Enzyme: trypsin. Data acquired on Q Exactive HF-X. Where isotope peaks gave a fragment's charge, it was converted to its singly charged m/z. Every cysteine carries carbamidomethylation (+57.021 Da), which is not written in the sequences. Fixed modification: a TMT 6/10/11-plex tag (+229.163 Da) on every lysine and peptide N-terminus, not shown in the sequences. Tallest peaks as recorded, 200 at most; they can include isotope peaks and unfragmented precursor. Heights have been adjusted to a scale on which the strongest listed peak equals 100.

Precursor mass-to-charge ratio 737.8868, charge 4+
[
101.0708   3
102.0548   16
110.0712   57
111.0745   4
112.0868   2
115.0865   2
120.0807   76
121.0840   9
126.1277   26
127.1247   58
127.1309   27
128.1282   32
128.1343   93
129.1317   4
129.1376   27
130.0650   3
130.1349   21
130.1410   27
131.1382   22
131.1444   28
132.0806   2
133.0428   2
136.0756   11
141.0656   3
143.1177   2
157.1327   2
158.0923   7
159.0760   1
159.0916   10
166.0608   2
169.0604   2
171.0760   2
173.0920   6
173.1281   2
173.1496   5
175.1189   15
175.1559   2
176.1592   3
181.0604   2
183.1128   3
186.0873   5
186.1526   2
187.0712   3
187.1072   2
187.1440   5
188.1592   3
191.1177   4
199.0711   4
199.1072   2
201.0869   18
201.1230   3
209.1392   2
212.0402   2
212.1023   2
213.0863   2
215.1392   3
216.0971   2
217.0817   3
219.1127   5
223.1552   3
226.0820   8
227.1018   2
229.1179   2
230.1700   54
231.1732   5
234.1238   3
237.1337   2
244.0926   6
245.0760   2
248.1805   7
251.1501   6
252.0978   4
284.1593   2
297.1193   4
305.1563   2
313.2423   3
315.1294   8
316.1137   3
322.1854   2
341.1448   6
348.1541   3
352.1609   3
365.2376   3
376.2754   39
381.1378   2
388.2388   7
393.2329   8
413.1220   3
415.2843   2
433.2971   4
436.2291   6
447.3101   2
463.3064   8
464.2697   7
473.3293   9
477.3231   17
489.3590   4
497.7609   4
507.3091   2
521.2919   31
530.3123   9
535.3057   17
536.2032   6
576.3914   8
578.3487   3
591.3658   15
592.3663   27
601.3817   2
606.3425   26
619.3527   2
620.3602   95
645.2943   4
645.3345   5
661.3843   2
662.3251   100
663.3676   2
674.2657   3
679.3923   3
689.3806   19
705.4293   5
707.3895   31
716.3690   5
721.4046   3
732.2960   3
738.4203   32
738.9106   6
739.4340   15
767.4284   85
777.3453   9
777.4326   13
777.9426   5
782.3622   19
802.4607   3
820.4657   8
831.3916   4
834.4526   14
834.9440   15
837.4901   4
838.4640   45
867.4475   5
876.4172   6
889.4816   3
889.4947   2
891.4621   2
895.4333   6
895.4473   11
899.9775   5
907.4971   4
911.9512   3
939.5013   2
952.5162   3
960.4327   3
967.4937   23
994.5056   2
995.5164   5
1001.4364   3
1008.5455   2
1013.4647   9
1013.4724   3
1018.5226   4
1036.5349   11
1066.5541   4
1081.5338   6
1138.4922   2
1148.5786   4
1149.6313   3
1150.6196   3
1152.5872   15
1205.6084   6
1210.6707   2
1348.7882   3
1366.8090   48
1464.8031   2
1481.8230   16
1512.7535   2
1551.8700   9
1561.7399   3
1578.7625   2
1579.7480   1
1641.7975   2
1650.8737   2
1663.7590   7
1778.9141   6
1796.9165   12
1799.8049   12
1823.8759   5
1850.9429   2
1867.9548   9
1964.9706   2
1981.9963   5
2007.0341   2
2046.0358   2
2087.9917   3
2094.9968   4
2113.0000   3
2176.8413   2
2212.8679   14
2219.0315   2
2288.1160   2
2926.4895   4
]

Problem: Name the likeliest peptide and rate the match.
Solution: YAGVFAENAEDADGKDVFNTK (near certain, 99%)

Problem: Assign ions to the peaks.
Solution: 102.0548: imm. E | 120.0807: imm. F | 121.0840: imm. F isotope | 126.1277: reporter | 127.1247: reporter | 127.1309: reporter | 128.1282: reporter | 128.1343: reporter | 129.1317: reporter | 129.1376: reporter | 130.1349: reporter | 130.1410: reporter | 131.1382: reporter | 131.1444: reporter | 136.0756: imm. Y | 158.0923: internal-NA-CO | 159.0760: internal-DA-CO | 173.0920: internal-AE-CO | 186.0873: internal-NA | 187.0712: internal-DA | 191.1177: internal-FA-CO | 201.0869: internal-AE | 216.0971: internal-NT | 217.0817: internal-ED-CO | 219.1127: internal-FA | 226.0820: internal-EN-H2O | 230.1700: tag ion | 231.1732: tag ion isotope | 244.0926: internal-EN | 245.0760: internal-ED | 297.1193: internal-AEN-H2O | 315.1294: internal-AEN | 316.1137: internal-AED | 348.1541: internal-FAE | 365.2376: a1 | 376.2754: y1 | 393.2329: b1 | 415.2843: internal-GK | 464.2697: b2 | 477.3231: y2 | 521.2919: b3 | 530.3123: internal-DGK | 591.3658: y3 | 592.3663: a4 | 620.3602: b4 | 721.4046: y4-NH3 | 739.4340: a5 | 767.4284: b5 | 834.4526: y11++ | 838.4640: b6 | 1152.5872: b9 | 1205.6084: y18-H2O++ | 1348.7882: y8-H2O | 1366.8090: y8 | 1464.8031: y9-NH3 | 1481.8230: y9 | 1650.8737: y11-NH3 | 1778.9141: y12-H2O | 1850.9429: y13-NH3 | 2094.9968: b16-NH3

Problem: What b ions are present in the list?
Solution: b1, b2, b3, b4, b5, b6 and b9.